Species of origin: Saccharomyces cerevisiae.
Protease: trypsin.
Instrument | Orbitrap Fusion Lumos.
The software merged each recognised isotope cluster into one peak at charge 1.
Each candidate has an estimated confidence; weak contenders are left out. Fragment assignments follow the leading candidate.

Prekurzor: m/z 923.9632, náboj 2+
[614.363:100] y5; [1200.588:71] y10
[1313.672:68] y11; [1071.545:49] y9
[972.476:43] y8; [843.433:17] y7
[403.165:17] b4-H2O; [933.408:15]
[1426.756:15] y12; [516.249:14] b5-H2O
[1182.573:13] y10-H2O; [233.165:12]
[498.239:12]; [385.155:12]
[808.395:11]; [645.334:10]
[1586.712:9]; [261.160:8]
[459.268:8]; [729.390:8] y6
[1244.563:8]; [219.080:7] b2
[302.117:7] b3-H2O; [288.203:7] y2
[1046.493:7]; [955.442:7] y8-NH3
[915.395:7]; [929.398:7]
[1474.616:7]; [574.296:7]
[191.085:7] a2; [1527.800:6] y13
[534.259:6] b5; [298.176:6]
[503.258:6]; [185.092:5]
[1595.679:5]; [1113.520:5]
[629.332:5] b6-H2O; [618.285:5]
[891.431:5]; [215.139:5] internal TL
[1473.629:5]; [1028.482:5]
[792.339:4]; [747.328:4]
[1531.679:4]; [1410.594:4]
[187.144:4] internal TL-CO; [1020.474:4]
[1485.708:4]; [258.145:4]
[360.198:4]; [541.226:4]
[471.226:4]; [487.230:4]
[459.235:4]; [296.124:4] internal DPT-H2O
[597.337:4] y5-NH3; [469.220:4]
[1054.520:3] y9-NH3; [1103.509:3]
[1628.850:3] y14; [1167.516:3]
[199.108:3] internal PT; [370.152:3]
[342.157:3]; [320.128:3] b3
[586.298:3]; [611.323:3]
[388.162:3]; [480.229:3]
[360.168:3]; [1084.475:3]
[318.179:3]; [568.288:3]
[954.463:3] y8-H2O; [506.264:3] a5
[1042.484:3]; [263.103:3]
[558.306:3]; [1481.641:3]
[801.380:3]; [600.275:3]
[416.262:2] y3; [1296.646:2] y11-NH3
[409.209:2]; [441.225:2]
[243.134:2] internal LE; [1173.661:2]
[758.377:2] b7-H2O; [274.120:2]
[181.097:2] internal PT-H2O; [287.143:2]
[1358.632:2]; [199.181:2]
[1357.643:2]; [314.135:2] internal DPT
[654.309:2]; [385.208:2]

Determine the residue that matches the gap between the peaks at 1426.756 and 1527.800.
The match is threonine (T): gap 101.044, residue mass 101.048.

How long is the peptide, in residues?
16 residues long.

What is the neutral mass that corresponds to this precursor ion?
First m/z − 1.00728, then × 2: 1845.912 Da.

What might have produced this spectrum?
SMTTLLEVENDPTQLR
Conf.: near certain, 99%
Other candidates: none

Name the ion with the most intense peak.
m/z 614.363 is identified as y5, representing the last 5 residues (PTQLR), charge 1+.

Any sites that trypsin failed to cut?
None were missed.

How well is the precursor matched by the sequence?
Error in ppm: -1.3 (calculated m/z 923.9644).